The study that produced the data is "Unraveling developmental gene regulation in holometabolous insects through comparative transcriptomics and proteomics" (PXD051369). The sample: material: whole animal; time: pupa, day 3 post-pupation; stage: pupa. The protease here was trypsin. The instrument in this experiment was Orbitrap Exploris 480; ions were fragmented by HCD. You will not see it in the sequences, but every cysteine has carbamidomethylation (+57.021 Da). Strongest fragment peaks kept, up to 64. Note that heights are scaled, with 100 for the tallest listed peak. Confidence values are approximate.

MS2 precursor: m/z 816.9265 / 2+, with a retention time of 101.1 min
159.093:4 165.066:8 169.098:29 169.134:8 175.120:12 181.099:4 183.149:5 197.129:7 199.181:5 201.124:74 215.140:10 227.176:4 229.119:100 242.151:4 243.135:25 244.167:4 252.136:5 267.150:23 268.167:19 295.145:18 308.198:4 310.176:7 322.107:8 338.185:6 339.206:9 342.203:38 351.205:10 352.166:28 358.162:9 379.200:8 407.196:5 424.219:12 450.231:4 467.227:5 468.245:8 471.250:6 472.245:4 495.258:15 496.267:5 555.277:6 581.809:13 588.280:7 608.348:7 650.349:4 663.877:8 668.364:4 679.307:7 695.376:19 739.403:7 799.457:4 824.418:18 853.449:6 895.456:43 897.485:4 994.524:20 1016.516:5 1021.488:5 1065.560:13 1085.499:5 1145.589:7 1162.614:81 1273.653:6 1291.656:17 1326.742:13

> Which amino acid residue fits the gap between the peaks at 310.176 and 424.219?
The separation is 114.043, consistent with asparagine (N) at residue mass 114.043.

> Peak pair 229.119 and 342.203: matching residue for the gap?
The residue mass of leucine or isoleucine (L/I) is 113.084, which matches the gap of 113.084.

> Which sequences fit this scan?
DLIEPAVAESLANYK 99%

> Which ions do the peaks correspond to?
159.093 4 ?
165.066 8 ?
169.098 29 int PA
169.134 8 ?
175.120 12 ?
181.099 4 ?
183.149 5 ?
197.129 7 ?
199.181 5 int LI-CO
201.124 74 a2+
215.140 10 int IE-CO
227.176 4 int LI
229.119 100 b2+
242.151 4 int AVA
243.135 25 int IE
244.167 4 ?
252.136 5 ?
267.150 23 ?
268.167 19 int PAV
295.145 18 ?
308.198 4 ?
310.176 7 y2+
322.107 8 ?
338.185 6 ?
339.206 9 int PAVA
342.203 38 b3+
351.205 10 ?
352.166 28 ?
358.162 9 ?
379.200 8 ?
407.196 5 y3-NH3+
424.219 12 y3+
450.231 4 ?
467.227 5 ?
468.245 8 int PAVAE
471.250 6 b4+
472.245 4 ?
495.258 15 y4+
496.267 5 ?
555.277 6 int PAVAES
581.809 13 y11++
588.280 7 ?
608.348 7 y5+
650.349 4 ?
663.877 8 ?
668.364 4 ?
679.307 7 ?
695.376 19 y6+
739.403 7 ?
799.457 4 ?
824.418 18 y7+
853.449 6 ?
895.456 43 y8+
897.485 4 ?
994.524 20 y9+
1016.516 5 ?
1021.488 5 ?
1065.560 13 y10+
1085.499 5 ?
1145.589 7 y11-NH3+
1162.614 81 y11+
1273.653 6 y12-H2O+
1291.656 17 y12+
1326.742 13 ?